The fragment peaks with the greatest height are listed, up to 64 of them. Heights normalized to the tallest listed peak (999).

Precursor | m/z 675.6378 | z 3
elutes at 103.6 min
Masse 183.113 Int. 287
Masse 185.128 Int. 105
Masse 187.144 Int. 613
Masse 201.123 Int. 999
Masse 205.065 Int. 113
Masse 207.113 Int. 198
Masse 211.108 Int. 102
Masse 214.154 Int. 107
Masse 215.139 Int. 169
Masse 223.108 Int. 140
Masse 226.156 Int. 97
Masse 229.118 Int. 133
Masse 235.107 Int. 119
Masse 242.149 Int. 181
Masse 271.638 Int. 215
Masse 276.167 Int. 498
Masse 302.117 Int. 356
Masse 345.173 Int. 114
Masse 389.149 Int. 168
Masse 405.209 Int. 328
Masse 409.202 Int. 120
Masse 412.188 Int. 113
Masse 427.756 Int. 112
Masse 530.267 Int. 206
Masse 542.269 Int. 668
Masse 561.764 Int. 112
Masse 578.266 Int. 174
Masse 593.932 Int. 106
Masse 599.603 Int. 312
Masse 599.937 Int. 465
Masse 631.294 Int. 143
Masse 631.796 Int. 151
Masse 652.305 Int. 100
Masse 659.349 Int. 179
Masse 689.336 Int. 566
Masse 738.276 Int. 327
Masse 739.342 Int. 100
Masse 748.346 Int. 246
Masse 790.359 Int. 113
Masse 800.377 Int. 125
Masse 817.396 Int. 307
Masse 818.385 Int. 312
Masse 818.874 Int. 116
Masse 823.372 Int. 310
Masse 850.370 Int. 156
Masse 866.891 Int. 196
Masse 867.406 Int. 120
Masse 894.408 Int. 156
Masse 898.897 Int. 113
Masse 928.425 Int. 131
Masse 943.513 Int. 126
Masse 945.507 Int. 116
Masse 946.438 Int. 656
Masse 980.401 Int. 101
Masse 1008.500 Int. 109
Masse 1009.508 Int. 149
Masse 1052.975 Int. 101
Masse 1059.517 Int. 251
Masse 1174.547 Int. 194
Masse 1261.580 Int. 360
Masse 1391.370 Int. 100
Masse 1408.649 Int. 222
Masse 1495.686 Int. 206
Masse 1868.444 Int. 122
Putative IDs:
  EVPGM(ox)SFSDIEQFHETR	confident, 99%
PTMs: oxidation on M5; Mass error: -1.5 ppm; Share of listed intensity explained: 63%; Backbone bonds with an ion: 13 of 16; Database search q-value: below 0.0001; Protein match: Peptidase, M16 family (CT1548, Q8KC77); Species: Chlorobaculum tepidum; Neutral mass: 2023.892 Da
Fragment matches:
* 201.123 = a2
* 205.065 = internal GM(ox)
* 207.113 = internal SF-CO
* 211.108 = b2-H2O
* 229.118 = b2
* 235.107 = internal SF
* 271.638 = y4(2+)
* 276.167 = y2
* 302.117 = internal PGM(ox)
* 345.173 = y5(2+)
* 389.149 = internal PGM(ox)S
* 405.209 = y3
* 409.202 = y6(2+)
* 530.267 = y8(2+)
* 542.269 = y4
* 599.603 = y15(3+)
* 599.937 = y15(3+) isotope
* 631.294 = y10(2+)
* 631.796 = y10(2+) isotope
* 689.336 = y5
* 739.342 = y12-H2O(2+)
* 748.346 = y12(2+)
* 817.396 = y6
* 850.370 = y14(2+)
* 898.897 = y15(2+)
* 928.425 = y7-H2O
* 946.438 = y7
* 1059.517 = y8
* 1174.547 = y9
* 1261.580 = y10
* 1408.649 = y11
* 1495.686 = y12

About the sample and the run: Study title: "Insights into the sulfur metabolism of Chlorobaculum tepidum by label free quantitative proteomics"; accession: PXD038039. Species sampled: Chlorobaculum tepidum TLS. The sample: material: whole cell lysate; time: 20 hours post incubation. The protease used was trypsin. The data were collected using HCD fragmentation.